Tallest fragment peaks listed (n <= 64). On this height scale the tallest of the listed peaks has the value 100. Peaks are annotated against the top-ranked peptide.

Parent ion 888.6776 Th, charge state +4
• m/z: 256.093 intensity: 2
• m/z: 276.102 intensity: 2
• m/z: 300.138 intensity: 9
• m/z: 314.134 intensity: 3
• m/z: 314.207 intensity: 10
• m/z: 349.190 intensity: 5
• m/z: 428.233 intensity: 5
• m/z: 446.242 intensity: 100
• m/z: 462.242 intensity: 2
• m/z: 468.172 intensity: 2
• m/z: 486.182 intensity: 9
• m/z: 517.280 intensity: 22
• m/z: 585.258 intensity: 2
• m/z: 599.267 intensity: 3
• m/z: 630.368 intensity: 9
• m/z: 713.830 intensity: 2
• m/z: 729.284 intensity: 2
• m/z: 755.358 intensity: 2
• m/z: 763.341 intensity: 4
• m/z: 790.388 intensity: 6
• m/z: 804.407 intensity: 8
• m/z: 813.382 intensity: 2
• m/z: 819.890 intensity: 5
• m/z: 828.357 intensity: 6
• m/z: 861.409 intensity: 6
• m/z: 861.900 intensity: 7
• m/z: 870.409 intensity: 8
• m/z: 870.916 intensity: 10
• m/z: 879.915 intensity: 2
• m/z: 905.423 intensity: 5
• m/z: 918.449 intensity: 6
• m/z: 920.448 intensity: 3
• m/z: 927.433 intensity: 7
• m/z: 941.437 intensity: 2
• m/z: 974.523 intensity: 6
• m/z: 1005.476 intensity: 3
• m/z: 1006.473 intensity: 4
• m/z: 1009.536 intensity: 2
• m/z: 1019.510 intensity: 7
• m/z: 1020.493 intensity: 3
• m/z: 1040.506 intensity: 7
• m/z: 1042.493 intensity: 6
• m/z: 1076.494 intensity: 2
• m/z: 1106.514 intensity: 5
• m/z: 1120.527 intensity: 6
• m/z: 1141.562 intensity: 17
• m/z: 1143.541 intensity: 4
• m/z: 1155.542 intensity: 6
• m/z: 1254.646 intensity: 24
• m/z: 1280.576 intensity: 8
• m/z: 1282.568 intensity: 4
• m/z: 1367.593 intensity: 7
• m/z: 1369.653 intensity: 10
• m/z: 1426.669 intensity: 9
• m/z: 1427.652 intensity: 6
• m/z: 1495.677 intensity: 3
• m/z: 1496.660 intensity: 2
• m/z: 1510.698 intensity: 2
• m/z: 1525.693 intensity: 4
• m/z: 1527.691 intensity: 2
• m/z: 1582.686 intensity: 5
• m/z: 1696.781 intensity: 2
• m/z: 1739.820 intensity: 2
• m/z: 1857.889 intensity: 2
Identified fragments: y4 at 446.242; b11 at 1254.646; y5 at 517.280; b10 at 1141.562; b16-NH3²⁺ at 870.916; b12 at 1369.653; b3 at 314.207; int APM at 300.138; y6 at 630.368; b16-H2O²⁺ at 870.409; y11 at 1280.576; y7 at 804.407; y9 at 1019.510; y12 at 1367.593; y8 at 918.449; b9 at 1042.493; b15-H2O²⁺ at 819.890; y3 at 349.190; y4-H2O at 428.233; y15 at 1582.686; b19-NH3²⁺ at 1020.493; y14 at 1495.677; b17-NH3²⁺ at 920.448; b14-H2O²⁺ at 755.358; b16-H2O at 1739.820; b14-NH3 at 1510.698
Proposed sequence: TIVFNTNHDVLDGTETVISGASC[Carbamidomethyl]TTNC[Propionamide]LAPMAK, probability 0.90
PTMs: carbamidomethylation on C23 and propionamide on C27
Molecular formula: C149H243N41O53S3
Intensity explained: 66%
Backbone bonds with an ion: 16 of 32
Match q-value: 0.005
Protein match: Glyceraldehyde-3-phosphate dehydrogenase (gapC, Q8DVV3)
Organism: Streptococcus mutans
Precursor neutral mass: 3550.681 Da
Order not shown by the fragments: T1-V3, F4-D9, G13-I18, G20-A21, C23-T24, M31-K33

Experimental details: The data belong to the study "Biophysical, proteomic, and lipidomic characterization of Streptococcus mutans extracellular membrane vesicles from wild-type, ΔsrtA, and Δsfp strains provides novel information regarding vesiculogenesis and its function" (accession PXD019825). Origin (species): Streptococcus mutans serotype C. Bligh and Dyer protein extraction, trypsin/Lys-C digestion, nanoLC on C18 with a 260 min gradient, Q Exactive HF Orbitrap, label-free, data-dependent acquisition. Sample conditions: material: cytoplasmic membrane; medium: Terleckyj defined medium; genotype: srtA deletion. The peptides result from digestion with trypsin. Instrument: Q Exactive HF.